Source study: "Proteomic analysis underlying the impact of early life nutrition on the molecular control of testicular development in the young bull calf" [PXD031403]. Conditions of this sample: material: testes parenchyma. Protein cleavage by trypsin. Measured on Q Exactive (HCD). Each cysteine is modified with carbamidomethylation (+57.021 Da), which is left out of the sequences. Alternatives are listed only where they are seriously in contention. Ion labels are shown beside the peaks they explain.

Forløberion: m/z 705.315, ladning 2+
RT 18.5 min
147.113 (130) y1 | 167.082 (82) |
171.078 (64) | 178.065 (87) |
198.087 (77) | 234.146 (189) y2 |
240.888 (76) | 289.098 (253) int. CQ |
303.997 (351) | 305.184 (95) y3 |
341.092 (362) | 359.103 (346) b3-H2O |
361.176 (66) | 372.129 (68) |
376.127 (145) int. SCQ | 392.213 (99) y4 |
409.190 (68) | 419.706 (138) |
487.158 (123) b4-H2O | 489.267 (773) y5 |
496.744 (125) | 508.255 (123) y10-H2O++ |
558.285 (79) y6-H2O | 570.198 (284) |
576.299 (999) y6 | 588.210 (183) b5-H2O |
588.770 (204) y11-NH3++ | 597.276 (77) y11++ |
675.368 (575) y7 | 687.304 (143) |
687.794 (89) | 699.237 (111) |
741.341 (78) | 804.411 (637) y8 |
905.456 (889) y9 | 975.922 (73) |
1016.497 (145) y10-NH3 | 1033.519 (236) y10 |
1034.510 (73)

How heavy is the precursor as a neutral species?
1408.615 Da, obtained as 2 × (m/z − 1.00728).

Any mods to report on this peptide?
No, none to report.

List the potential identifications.
#1 ESCQTEVSPSASK (0.99)

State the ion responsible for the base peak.
m/z 576.299 is labelled y6, which refers to the last 6 residues (SPSASK), charge 1+.

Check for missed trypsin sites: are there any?
Zero.

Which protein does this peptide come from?
Crystallin beta-gamma domain containing 3 (CRYBG3, G3MZ11), residues 887 to 899.

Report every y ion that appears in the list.
y1, y2, y3, y4, y5, y6, y7, y8, y9, y10 and y11.